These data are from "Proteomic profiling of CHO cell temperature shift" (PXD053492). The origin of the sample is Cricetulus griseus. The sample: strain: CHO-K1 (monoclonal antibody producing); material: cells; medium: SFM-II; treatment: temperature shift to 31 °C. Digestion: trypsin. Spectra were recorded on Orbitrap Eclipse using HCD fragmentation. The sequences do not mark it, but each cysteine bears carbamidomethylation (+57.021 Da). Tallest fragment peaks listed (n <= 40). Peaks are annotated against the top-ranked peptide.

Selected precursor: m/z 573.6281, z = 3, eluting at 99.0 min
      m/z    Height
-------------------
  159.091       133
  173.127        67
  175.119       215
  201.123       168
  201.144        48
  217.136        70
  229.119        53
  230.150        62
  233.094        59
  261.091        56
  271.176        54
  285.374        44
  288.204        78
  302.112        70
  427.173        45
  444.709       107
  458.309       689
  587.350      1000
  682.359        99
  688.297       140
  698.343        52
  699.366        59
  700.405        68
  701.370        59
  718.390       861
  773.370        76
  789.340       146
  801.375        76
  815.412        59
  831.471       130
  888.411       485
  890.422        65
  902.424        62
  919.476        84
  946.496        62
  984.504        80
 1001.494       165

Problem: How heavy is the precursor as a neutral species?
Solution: A neutral mass of 1717.862 Da follows from (m/z − 1.00728) × 3.

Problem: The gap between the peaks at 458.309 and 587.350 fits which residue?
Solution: The gap comes to 129.041. The residue that fits is glutamate (E), residue mass 129.043.

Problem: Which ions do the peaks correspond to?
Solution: 175.119 = y_1+; 288.204 = y_2+; 201.144 = y_3++; 458.309 = y_4+; 587.350 = y_5+; 718.390 = y_6+; 831.471 = y_7+; 946.496 = y_8+; 201.123 = b_2+; 888.411 = b_7+; 444.709 = b_7++; 1001.494 = b_8+; 271.176 = y_2-NH3+; 701.370 = y_6-NH3+; 173.127 = a_2+; 229.119 = internal-DI; 230.150 = internal-TK; 233.094 = internal-ME-CO; 261.091 = internal-ME; 302.112 = internal-WD; 159.091 = imm W

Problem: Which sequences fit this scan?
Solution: VTKEEWDIMEGLIR (confidence 99%)

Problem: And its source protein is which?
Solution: 2,4-dienoyl-CoA reductase [(3E)-enoyl-CoA-producing], mitochondrial (Decr1, A0A8C2MHH5), residues 317 to 330 (not unique: other genes encoding it, 1).

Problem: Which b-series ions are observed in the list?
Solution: b2, b7 and b8.